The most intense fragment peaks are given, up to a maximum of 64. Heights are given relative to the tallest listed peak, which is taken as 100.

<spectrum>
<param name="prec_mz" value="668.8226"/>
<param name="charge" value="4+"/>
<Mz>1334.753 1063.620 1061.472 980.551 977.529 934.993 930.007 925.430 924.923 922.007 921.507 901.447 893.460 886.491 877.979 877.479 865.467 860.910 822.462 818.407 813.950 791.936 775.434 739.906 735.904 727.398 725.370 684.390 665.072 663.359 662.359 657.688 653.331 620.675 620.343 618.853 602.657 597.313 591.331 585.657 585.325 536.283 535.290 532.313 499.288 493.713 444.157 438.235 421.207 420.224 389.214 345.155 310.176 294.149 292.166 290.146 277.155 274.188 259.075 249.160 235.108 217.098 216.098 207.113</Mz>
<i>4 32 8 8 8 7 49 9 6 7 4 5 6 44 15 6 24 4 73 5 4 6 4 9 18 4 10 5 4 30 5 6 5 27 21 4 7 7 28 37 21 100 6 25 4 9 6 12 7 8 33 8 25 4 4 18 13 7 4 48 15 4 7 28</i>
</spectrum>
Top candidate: none found
Measured neutral mass: 2671.261 Da

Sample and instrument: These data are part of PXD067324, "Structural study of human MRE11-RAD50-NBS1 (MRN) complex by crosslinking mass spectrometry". Taxon: Homo sapiens. Sample conditions: material: purified recombinant MRN complex with ATM and DNA; strain: Expi293F (expression host); treatment: BS3 crosslinking with 80 bp dsDNA, ATP and ATM; extract: in-gel trypsin digest. Digestion enzyme: trypsin. Data were collected on Orbitrap Exploris 480. Fragment peaks have been charge-reduced to 1+ wherever their charge could be determined.